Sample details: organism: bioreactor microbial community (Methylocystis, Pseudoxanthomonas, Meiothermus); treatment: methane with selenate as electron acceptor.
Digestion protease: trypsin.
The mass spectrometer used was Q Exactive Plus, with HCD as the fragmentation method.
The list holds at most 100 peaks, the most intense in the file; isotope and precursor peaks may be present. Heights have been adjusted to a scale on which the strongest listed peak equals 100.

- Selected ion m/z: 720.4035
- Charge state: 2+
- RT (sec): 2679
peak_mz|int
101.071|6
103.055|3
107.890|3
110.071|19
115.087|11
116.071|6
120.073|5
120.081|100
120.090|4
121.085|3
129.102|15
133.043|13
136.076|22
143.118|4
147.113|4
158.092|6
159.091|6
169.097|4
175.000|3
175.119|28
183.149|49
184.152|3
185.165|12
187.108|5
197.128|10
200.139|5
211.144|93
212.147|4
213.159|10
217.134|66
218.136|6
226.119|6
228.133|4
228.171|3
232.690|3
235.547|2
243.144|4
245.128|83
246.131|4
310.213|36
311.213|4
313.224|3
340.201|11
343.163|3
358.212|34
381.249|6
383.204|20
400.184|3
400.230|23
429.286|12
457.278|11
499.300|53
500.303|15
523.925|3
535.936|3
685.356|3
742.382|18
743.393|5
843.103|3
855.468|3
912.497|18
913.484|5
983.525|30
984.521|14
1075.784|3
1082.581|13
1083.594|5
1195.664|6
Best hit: FPLVAGLGADVPGAR, probability 0.99
Precursor error: -0.6 ppm | Backbone bonds with an ion: 10 of 14 | Precursor neutral mass: 1438.792 Da | Peptide ends: one end was not made by the enzyme
Marked peaks:
120.081: immonium F
121.085: immonium F iso1
158.092: y1-NH3
175.119: y1
183.149: int PL-CO
184.152: int PL-CO iso1
185.165: int LV-CO
197.128: int VP
211.144: int PL
212.147: int PL iso1
213.159: int LV
217.134: a2
218.136: a2 iso1
226.119: int PGA
228.133: int VAG
245.128: b2
246.131: b2 iso1
310.213: int PLV
311.213: int PLV iso1
340.201: b3-H2O
343.163: int GADV
358.212: b3
381.249: int PLVA
383.204: y4-NH3
400.230: y4
429.286: a4
457.278: b4
499.300: y5
500.303: y5 iso1
685.356: y7
742.382: y8
855.468: y9
912.497: y10
983.525: y11
984.521: y11 iso1
1082.581: y12
1195.664: y13